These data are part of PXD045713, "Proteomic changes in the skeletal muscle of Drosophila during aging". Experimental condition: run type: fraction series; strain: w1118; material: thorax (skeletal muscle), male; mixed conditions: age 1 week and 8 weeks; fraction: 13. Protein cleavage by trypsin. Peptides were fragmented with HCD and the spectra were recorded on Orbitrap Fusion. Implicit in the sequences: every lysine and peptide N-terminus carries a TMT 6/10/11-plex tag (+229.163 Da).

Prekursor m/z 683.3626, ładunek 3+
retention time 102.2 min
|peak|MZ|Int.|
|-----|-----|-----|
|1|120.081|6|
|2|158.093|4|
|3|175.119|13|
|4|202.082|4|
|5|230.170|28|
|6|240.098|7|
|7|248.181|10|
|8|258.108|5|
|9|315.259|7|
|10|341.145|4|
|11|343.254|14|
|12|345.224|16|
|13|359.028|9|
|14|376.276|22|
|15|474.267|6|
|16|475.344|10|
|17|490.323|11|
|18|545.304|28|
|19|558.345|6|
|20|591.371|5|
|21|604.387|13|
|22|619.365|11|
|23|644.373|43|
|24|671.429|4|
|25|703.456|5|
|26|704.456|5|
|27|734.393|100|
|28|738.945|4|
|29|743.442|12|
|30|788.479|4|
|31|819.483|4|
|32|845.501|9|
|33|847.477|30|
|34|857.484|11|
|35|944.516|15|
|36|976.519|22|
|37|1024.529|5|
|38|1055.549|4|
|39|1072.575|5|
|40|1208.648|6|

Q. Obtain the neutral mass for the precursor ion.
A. Using (m/z − 1.00728) × 3, the mass is 2047.066 Da.

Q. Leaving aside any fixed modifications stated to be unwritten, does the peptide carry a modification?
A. No, nothing to report.

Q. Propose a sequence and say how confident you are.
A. LFEDIEQSNVVAEGIR
Estimated probability: 90%

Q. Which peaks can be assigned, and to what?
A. 175.119 = y1 | 345.224 = y3 | 474.267 = y4 | 545.304 = y5 | 644.373 = y6 | 743.442 = y7 | 857.484 = y8 | 944.516 = y9 | 1072.575 = y10 | 343.254 = b1 | 490.323 = b2 | 619.365 = b3 | 734.393 = b4 | 847.477 = b5 | 976.519 = b6 | 158.093 = y1-NH3 | 1055.549 = y10-NH3 | 315.259 = a1 | 591.371 = a3 | 819.483 = a5 | 202.082 = internal SN | 240.098 = internal EQ-H2O | 258.108 = internal EQ | 120.081 = imm F | 230.170 = cleaved tag

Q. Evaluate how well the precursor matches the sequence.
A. Calculated m/z: 683.3669; error: -6.3 ppm.

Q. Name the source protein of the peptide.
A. FI04528p (CG31284-RA, B5X0K8), residues 124 to 139 (other genes whose proteins hold it: 1).

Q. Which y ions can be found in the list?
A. y1, y3, y4, y5, y6, y7, y8, y9 and y10.